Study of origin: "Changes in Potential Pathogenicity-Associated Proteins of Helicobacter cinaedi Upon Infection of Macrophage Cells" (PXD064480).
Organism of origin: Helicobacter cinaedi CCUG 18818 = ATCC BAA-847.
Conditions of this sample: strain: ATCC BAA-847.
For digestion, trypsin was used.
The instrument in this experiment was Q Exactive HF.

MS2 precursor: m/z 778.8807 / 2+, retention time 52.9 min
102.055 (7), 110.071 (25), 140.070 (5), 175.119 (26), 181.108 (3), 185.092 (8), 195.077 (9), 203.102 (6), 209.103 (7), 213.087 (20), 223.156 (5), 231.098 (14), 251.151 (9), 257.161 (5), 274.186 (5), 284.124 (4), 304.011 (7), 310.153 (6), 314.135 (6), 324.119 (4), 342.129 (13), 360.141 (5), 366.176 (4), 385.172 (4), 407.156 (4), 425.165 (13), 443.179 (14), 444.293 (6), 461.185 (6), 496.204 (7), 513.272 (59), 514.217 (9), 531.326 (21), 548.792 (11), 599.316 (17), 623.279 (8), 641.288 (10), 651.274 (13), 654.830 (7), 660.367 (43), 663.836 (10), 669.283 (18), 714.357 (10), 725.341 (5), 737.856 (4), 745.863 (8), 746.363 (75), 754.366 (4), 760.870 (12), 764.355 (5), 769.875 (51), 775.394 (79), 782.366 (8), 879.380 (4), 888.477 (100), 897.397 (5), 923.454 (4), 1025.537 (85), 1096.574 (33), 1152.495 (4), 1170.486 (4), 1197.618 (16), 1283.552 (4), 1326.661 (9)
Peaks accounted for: 175.12 = y1; 274.19 = y2; 444.29 = y4; 531.33 = y5; 660.37 = y6; 775.39 = y7; 888.48 = y8; 1025.54 = y9; 513.27 = y9++; 1096.57 = y10; 548.79 = y10++; 1197.62 = y11; 599.32 = y11++; 1326.66 = y12; 663.84 = y12++; 714.36 = y13++; 231.10 = b2; 360.14 = b3; 461.19 = b4; 669.28 = b6; 782.37 = b7; 897.40 = b8; 1170.49 = b11; 257.16 = y2-NH3; 654.83 = y12-H2O++; 213.09 = b2-H2O; 342.13 = b3-H2O; 443.18 = b4-H2O; 514.22 = b5-H2O; 651.27 = b6-H2O; 764.36 = b7-H2O; 879.38 = b8-H2O; 102.06 = a1; 203.10 = a2; 641.29 = a6; 769.88 = prec-H2O++; 181.11 = AH-CO internal; 209.10 = AH internal; 223.16 = HL-CO internal; 251.15 = HL internal; 310.15 = TAH internal; 366.18 = HLD internal; 110.07 = Imm-H
Candidate: ETETAHLDESGIVR
Match confidence: 0.99
Chemical formula: C64H105N19O26
Mass error: -0.6 ppm
Explained intensity: 80%
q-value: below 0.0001
Protein: Multifunctional fusion protein (rpoB, A0ABN0B7Z4)
Species: Helicobacter cinaedi
Order not fixed by the main ion series: none